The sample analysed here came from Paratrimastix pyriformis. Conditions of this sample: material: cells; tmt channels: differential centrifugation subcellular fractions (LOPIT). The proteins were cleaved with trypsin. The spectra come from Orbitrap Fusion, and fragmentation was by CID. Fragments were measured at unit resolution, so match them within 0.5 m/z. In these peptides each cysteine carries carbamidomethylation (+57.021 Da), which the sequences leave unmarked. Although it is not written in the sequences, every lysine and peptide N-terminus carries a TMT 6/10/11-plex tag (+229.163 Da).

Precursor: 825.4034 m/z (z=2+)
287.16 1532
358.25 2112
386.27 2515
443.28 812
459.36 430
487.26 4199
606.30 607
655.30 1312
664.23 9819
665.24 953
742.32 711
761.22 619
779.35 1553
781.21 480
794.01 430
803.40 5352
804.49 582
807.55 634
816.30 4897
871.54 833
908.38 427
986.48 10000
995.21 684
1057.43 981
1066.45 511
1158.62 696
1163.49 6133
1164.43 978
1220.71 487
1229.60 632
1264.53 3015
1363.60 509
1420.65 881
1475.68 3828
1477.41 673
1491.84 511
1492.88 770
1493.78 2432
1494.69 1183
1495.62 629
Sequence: GVTPASEDATAMDR (99%)
PTMs: only the fixed ones; Elemental formula: C64[13C]4H113N18[15N]O26S; Theoretical neutral mass: 1648.7929 Da; Share of listed intensity explained: 78%; Cleavages seen: 12 of 13; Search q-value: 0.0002; Protein match: Pyridoxal phosphate homeostasis protein (PAPYR_2488, A0ABQ8URF6); Organism: Paratrimastix pyriformis
What each peak is:
- 986.48: b8
- 664.23: y6
- 1163.49: y11
- 816.30: precursor-H2O²⁺
- 487.26: b3
- 1475.68: b13
- 1264.53: y12
- 386.27: b2
- 358.25: a2
- 779.35: y7
- 287.16: b1
- 655.30: b5
- 1057.43: b9
- 1164.43: y11+i
- 665.24: y6+i
- 871.54: b7
- 742.32: b6
- 1158.62: b10
- 1229.60: b11
- 761.22: y7-H2O
- 1066.45: y10
- 1363.60: y13
- 459.36: a3
- 908.38: y8